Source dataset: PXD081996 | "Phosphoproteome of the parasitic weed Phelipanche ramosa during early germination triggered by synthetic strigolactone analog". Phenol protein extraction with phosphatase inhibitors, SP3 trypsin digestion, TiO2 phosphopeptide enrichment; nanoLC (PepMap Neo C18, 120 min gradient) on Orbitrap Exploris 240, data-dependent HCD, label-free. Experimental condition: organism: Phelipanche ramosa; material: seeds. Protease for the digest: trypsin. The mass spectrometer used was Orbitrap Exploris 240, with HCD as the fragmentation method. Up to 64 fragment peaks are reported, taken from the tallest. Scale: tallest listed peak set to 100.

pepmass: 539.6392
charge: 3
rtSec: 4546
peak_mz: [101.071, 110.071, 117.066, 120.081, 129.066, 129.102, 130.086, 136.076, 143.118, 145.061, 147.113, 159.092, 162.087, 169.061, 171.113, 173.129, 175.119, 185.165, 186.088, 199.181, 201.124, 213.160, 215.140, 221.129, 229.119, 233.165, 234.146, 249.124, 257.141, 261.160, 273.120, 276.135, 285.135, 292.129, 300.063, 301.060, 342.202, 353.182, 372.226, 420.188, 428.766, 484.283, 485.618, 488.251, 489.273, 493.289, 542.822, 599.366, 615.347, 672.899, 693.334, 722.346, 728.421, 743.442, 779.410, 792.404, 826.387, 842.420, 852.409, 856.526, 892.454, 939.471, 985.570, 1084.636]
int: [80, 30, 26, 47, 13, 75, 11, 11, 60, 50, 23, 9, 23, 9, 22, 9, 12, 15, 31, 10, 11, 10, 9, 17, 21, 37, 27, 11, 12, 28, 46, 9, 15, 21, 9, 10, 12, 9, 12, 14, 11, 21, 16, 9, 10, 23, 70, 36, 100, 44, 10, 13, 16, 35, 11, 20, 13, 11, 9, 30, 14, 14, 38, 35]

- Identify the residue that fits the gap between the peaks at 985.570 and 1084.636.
  Between the peaks lies a gap of 99.066, matching valine (V), for which the residue mass is 99.068.

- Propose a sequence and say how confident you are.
  SGQFIVEVKPQGVTK
ID confidence: 0.99

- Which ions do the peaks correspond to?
  imm. Q: 101.071
a2: 117.066
imm. F: 120.081
y1-H2O: 129.102
y1-NH3: 130.086
b2: 145.061
y1: 147.113
b3: 273.120
int IVE: 342.202
b4: 420.188
y8(2+): 428.766
y9-H2O(2+): 484.283
int FIVE: 489.273
y9(2+): 493.289
y10(2+): 542.822
y11(2+): 599.366
y12(2+): 672.899
y13-NH3(2+): 728.421
y8: 856.526
y9: 985.570
y10: 1084.636

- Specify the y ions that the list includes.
  y1, y8, y9, y10, y11 and y12.